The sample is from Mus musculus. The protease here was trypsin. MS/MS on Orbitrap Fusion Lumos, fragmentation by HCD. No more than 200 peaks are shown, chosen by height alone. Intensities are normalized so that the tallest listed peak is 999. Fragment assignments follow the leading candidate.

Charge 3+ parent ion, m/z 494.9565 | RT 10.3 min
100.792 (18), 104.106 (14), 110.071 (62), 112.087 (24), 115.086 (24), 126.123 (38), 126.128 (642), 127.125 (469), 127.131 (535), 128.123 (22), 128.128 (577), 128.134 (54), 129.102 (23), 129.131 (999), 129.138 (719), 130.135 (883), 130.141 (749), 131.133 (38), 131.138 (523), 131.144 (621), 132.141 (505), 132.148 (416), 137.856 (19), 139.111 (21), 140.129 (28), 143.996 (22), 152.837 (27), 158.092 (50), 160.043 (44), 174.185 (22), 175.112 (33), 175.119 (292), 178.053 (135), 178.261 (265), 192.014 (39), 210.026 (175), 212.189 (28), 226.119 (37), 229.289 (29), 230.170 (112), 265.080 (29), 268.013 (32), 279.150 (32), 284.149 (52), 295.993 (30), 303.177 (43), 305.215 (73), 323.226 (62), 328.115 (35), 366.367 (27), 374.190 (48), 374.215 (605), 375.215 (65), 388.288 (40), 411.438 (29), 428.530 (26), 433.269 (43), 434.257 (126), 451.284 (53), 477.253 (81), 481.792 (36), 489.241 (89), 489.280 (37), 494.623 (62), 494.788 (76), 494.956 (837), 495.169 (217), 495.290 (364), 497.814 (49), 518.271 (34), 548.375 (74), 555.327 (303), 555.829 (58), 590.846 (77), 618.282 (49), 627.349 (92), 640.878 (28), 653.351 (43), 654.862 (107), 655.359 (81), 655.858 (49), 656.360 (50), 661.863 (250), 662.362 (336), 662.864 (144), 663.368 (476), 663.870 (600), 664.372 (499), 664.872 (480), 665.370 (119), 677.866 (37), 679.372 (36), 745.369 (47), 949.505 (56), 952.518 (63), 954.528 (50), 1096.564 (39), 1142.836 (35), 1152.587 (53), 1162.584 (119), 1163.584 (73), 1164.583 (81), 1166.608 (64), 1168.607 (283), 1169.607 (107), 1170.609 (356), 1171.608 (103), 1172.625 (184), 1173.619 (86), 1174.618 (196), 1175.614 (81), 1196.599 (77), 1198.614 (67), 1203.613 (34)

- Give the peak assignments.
  y1+ +R at 175.119 | y2+ +Q at 303.177 | y3+ +A at 374.215 | y4+ +D at 489.241 | y5+ +E at 618.282 | b1+ +[+304.2071]-Q at 433.269 | b3++ +K[+304.2071]E at 497.814 | b4++ +D at 555.327 | b5++ +A at 590.846 | y1-NH3+ at 158.092 | parent-NH3+++ at 489.280 | parent+++ at 494.956 | R-NH3 immonium at 112.087 | whole tag at 305.215 | tag reporter at 126.123 | tag reporter at 126.128 | tag reporter at 127.125 | tag reporter at 127.131 | tag reporter at 128.123 | tag reporter at 128.128 | tag reporter at 128.134 | tag reporter at 129.131 | tag reporter at 129.138 | tag reporter at 130.135 | tag reporter at 130.141 | tag reporter at 131.133 | tag reporter at 131.138 | tag reporter at 131.144 | tag reporter at 132.141 | tag reporter at 132.148 | y3+ isotope at 375.215 | parent+++ isotope at 495.290 | b4++ isotope at 555.829

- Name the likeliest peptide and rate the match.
  [+304.2071]-QK[+304.2071]EDAQR
Confidence: 0.99